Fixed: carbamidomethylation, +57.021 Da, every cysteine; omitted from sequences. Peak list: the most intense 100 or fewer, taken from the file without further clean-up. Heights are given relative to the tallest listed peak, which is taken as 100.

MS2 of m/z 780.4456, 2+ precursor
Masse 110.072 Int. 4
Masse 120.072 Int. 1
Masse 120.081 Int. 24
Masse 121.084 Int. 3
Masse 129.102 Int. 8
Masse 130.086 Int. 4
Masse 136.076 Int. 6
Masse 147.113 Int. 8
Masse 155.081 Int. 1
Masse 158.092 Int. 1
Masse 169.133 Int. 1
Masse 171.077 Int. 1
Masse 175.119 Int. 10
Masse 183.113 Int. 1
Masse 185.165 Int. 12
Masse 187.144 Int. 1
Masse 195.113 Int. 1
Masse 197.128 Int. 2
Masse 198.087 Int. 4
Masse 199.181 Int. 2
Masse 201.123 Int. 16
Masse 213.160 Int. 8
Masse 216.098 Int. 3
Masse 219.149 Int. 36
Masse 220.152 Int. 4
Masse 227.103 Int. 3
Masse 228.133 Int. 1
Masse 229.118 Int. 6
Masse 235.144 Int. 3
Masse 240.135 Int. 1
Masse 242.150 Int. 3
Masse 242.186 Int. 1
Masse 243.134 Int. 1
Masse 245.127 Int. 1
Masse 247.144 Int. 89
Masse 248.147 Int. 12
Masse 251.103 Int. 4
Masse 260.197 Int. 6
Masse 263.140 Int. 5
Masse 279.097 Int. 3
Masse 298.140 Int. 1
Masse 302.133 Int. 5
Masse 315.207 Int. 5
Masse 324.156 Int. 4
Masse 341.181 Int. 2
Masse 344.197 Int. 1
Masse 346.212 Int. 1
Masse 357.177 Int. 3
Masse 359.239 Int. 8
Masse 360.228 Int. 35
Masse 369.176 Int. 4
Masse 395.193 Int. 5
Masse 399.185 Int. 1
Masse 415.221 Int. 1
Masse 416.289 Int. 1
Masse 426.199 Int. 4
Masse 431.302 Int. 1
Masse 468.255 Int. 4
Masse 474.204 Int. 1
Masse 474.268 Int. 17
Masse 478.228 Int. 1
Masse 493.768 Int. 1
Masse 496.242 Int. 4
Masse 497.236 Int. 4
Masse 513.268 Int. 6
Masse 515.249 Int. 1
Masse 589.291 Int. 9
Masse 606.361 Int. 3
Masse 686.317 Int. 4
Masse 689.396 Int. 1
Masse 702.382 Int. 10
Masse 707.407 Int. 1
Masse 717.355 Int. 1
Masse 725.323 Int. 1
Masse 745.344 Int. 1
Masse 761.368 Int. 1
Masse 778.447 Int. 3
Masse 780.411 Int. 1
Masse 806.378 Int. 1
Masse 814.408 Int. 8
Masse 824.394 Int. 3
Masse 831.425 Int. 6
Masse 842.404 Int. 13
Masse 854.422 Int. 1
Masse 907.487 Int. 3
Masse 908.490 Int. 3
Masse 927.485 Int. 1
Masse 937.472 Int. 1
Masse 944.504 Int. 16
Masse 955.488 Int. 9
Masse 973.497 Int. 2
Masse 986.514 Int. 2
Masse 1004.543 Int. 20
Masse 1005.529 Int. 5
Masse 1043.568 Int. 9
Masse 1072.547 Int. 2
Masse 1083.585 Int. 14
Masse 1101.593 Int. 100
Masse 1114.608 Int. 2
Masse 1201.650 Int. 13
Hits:
* FVIVPPEATW[Trp->Kynurenin]GVLK	0.90
Mods: oxidation to kynurenine on W10 | Molecular formula: C76H118N16O19 | Calculated mass: 1558.8759 Da | Cleavages seen: 11 of 13 | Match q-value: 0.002
Peak labels: 120.08 is imm(F) | 121.08 is imm(F) isotope | 129.10 is y1-H2O | 130.09 is y1-NH3 | 147.11 is y1 | 169.13 is int. VP-CO | 185.17 is int. VI-CO | 195.11 is int. PP | 197.13 is int. VP | 213.16 is int. VI | 219.15 is a2 | 220.15 is a2 isotope | 227.10 is int. PE | 242.19 is y2-H2O | 247.14 is b2 | 248.15 is b2 isotope | 260.20 is y2 | 298.14 is int. PEA | 302.13 is int. EAT | 324.16 is int. PPE | 360.23 is b3 | 395.19 is int. PPEA | 399.19 is int. PEAT | 416.29 is y4 | 493.77 is y9-H2O++ | 496.24 is int. PPEAT | 606.36 is y5 | 686.32 is int. PPEATW[Trp->Kynurenin] | 689.40 is y6-H2O | 707.41 is y6 | 778.45 is y7 | 907.49 is y8 | 908.49 is y8 isotope | 1004.54 is y9 | 1083.59 is y10-H2O | 1101.59 is y10

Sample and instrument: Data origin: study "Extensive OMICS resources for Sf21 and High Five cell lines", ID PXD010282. The study covers Spodoptera frugiperda and Trichoplusia ni. Conditions of this sample: strain: Sf21; material: cells; extract: tryptic peptides, high pH reversed-phase prefractionated; method: MaxQuant Andromeda peak list, HCD FTMS. The digestion used trypsin. The software merged each recognised isotope cluster into one peak at charge 1.